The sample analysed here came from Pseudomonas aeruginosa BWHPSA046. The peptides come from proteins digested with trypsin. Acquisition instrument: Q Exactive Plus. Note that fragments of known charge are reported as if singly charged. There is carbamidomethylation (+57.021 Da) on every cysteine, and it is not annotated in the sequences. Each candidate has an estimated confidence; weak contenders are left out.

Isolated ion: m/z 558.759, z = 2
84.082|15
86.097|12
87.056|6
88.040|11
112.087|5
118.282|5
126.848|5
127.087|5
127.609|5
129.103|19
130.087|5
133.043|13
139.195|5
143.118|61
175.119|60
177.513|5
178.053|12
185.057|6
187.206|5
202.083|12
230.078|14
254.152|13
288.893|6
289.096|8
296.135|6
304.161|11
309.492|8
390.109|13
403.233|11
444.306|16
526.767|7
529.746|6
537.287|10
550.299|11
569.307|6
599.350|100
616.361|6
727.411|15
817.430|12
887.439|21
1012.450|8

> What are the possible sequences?
NDCQPVVER
Posterior probability: 99%

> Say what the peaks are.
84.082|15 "?"
86.097|12 "?"
87.056|6 "a1"
88.040|11 "immonium D"
112.087|5 "immonium R-NH3"
118.282|5 "?"
126.848|5 "?"
127.087|5 "?"
127.609|5 "?"
129.103|19 "?"
130.087|5 "?"
133.043|13 "immonium C(cam)"
139.195|5 "?"
143.118|61 "?"
175.119|60 "y1"
177.513|5 "?"
178.053|12 "?"
185.057|6 "?"
187.206|5 "?"
202.083|12 "a2"
230.078|14 "b2"
254.152|13 "?"
288.893|6 "?"
289.096|8 "int CQ"
296.135|6 "?"
304.161|11 "y2"
309.492|8 "?"
390.109|13 "b3"
403.233|11 "y3"
444.306|16 "?"
526.767|7 "?"
529.746|6 "?"
537.287|10 "?"
550.299|11 "?"
569.307|6 "?"
599.350|100 "y5"
616.361|6 "?"
727.411|15 "y6"
817.430|12 "?"
887.439|21 "y7"
1012.450|8 "?"

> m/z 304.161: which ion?
m/z 304.161 = y2; the last 2 residues (ER), charge 1+.

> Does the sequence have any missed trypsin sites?
The peptide contains none.